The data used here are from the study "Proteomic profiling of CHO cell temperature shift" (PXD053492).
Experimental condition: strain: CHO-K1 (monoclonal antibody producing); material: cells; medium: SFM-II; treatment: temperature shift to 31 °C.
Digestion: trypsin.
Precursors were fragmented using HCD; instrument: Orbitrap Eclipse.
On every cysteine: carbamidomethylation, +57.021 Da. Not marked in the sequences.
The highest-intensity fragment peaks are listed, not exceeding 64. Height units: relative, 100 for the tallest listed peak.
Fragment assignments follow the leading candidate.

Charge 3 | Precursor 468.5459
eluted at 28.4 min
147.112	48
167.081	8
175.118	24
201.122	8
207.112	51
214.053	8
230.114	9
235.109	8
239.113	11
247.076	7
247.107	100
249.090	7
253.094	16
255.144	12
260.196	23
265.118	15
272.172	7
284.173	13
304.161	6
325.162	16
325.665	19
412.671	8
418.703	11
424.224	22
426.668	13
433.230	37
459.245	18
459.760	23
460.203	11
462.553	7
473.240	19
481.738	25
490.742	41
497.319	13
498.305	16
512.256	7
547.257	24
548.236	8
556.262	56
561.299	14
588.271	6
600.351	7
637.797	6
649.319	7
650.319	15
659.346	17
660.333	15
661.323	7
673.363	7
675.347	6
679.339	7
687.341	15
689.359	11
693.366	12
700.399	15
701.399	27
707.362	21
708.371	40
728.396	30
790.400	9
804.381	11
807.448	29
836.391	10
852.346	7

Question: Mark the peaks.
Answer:
147.112  y1
260.196  y2
498.305  y4
728.396  y6
433.230  y7^2
490.742  y8^2
556.262  y9^2
637.797  y10^2
424.224  y7-18^2
481.738  y8-18^2
547.257  y9-18^2
265.118  a2

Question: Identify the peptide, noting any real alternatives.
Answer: EYMDHTETHLK
How sure: 99%

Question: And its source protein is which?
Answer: DNA replication complex GINS protein SLD5 (I79_010104, G3HHI5), residues 284 to 294; it is shared, with other genes numbering 1.

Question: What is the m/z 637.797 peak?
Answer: For m/z 637.797, the assignment is y10^2: the last 10 residues (YMDHTETHLK), charge 2+.

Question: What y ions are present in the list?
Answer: y1, y2, y4, y6, y7, y8, y9 and y10.

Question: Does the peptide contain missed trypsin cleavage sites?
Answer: Count: 0.